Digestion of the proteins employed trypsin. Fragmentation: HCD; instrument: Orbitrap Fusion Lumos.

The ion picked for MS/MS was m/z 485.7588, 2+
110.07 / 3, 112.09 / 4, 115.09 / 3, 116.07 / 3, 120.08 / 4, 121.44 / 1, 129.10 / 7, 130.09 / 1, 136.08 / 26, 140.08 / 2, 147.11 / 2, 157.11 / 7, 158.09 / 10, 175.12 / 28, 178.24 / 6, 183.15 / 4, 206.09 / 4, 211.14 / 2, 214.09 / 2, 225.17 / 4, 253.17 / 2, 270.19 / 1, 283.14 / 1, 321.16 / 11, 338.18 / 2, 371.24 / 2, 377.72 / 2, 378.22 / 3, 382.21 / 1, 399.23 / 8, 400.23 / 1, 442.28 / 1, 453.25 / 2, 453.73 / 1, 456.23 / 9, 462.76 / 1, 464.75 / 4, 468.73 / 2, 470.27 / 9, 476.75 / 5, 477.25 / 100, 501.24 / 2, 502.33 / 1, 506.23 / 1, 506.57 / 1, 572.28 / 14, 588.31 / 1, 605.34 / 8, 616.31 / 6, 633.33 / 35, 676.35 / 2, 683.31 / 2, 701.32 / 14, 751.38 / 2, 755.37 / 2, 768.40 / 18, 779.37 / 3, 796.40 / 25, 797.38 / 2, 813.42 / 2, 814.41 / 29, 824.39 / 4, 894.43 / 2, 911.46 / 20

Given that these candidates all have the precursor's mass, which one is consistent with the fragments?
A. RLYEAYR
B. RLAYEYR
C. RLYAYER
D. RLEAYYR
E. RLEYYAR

D

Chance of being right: 99%
Matched peaks:
| m/z | ion |
|---|---|
| 112.09 | immonium R-NH3 |
| 136.08 | immonium Y |
| 157.11 | y1-H2O |
| 158.09 | y1-NH3 |
| 175.12 | y1 |
| 253.17 | b2-NH3 |
| 270.19 | b2 |
| 321.16 | y2-NH3 |
| 338.18 | y2 |
| 371.24 | a3 |
| 382.21 | b3-NH3 |
| 399.23 | b3 |
| 442.28 | a4 |
| 453.25 | b4-NH3 |
| 470.27 | b4 |
| 476.75 | p-H2O++ |
| 477.25 | p-NH3++ |
| 501.24 | y3 |
| 572.28 | y4 |
| 605.34 | a5 |
| 616.31 | b5-NH3 |
| 633.33 | b5 |
| 683.31 | y5-H2O |
| 701.32 | y5 |
| 768.40 | a6 |
| 779.37 | b6-NH3 |
| 796.40 | b6 |
| 797.38 | y6-NH3 |
| 814.41 | y6 |